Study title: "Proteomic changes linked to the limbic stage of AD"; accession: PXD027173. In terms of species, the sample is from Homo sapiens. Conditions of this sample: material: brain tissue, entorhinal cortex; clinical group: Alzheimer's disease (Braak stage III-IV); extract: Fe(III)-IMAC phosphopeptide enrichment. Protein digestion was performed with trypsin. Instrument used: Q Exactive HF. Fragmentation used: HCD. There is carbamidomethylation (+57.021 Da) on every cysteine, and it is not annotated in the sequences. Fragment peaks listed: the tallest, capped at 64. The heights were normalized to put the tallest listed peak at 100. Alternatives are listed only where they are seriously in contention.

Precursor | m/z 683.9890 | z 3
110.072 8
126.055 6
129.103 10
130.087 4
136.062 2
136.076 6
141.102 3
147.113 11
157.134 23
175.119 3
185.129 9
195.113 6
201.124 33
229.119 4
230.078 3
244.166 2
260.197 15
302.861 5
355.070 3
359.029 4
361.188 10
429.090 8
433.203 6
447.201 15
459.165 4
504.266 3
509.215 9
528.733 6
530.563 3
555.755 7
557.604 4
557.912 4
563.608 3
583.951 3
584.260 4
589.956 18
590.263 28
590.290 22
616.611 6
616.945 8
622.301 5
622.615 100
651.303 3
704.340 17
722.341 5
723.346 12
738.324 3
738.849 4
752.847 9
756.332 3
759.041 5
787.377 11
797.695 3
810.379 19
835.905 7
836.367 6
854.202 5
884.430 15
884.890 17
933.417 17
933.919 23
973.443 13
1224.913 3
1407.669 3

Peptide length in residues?
Number of residues: 18.

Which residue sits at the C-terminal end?
R, arginine.

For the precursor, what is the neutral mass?
The m/z less the proton mass (1.00728), all multiplied by 3, is 2048.945 Da.

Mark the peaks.
175.119 y1 +R, 509.215 y4 +SCS, 622.301 y5 +L, 723.346 y6 +T, 810.379 y7 +S, 973.443 y8 +Y, 555.755 y9²⁺ +H, 1407.669 y12 +PSL, 704.340 y12²⁺, 836.367 y14²⁺ +PS(ph), 884.890 y15²⁺ +P, 590.263 y15³⁺, 933.417 y16²⁺ +P, 622.615 y16³⁺, 185.129 b2 +AL, 738.849 y13-H3PO4²⁺, 787.377 y14-H3PO4²⁺, 835.905 y15-H3PO4²⁺, 884.430 y16-H3PO4²⁺, 157.134 a2, 459.165 internal-PPPS(ph), 110.072 H immonium, 136.076 Y immonium, 933.919 y16²⁺ 13C

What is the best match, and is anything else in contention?
* ALPPPS(ph)PSLHYSTLSCSR: 99%